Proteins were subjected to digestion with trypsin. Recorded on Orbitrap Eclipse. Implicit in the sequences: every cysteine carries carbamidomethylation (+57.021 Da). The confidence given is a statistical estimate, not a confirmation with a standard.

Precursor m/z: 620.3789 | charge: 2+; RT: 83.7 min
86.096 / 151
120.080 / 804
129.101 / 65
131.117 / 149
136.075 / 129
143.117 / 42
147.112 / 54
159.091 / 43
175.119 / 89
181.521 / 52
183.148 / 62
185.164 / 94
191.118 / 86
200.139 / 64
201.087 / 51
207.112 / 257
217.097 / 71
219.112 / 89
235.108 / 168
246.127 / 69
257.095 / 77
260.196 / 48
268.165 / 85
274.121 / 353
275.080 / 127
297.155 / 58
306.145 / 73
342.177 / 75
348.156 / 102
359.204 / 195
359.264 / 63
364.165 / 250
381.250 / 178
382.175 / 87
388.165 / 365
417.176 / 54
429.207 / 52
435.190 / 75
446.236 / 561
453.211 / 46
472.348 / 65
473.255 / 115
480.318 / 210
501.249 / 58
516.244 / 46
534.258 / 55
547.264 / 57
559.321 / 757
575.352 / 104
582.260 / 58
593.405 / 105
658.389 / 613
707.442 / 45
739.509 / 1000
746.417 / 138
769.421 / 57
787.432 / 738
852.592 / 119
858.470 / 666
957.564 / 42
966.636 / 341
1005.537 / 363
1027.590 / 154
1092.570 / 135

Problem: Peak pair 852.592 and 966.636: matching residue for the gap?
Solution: Gap: 114.044 | Match: asparagine (N) | Residue mass: 114.043

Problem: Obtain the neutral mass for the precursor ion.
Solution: The neutral mass is 1238.743 Da, from (m/z − 1.00728) × 2.

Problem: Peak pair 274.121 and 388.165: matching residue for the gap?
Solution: The gap comes to 114.044. The residue that fits is asparagine (N), residue mass 114.043.

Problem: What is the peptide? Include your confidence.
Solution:
  LCNIPAVLVLK (0.99)

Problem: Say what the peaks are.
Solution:
  147.112 y1 +K
  260.196 y2 +L
  359.264 y3 +V
  472.348 y4 +L
  739.509 y7 +PAV
  852.592 y8 +I
  966.636 y9 +N
  274.121 b2 +LC
  388.165 b3 +N
  501.249 b4 +I
  129.101 y1-18
  246.127 a2
  473.255 a4
  268.165 internal PAV
  381.250 internal IPAV
  480.318 internal PAVLV
  593.405 internal PAVLVL
  86.096 imm. L/I
Probably co-isolated: FSFAEVLSPSR, charge 2, m/z 620.32; its peaks: y1 175.119, b2 235.108, y3 359.204, b3 382.175, y4 446.236, b4 453.211, y5 559.321, b5 582.260, y6 658.389, y7 787.432, y8 858.470, y9 1005.537, y10 1092.570